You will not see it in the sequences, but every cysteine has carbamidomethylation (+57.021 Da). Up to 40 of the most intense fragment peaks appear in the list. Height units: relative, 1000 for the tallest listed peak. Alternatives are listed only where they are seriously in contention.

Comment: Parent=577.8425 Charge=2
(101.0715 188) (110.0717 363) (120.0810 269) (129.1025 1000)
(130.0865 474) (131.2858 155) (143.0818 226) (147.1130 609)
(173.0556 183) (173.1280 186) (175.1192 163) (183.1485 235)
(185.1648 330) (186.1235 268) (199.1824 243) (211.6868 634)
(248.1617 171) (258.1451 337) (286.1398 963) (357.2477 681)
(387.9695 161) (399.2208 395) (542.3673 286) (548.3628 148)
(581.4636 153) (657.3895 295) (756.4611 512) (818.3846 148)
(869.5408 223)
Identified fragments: 147.11 y_1 +K, 357.25 y_3 +PI, 542.37 y_5 +GK, 657.39 y_6 +N(deam), 756.46 y_7 +V, 869.54 y_8 +I, 173.06 b_2 +GD, 286.14 b_3 +I, 399.22 b_4 +I, 129.10 y_1-H2O, 130.09 y_1-NH3, 258.15 a_3, 186.12 GK internal
Proposed peptides:
1. GDIIVN(deam)GKPIK, 99%
Modifications: deamidation on N6
Formula: C52H91N13O16
Monoisotopic mass: 1153.6707 Da
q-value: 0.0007
Taxon: Cupriavidus necator
Neutral mass: 1153.670 Da

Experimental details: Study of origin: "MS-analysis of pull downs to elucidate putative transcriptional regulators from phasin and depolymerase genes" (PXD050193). organism=Cupriavidus necator H16. Protease used: trypsin. Spectra were acquired on Q Exactive HF. These are deconvoluted peaks, so an ion of higher charge, the precursor included, can appear at its 1+ m/z.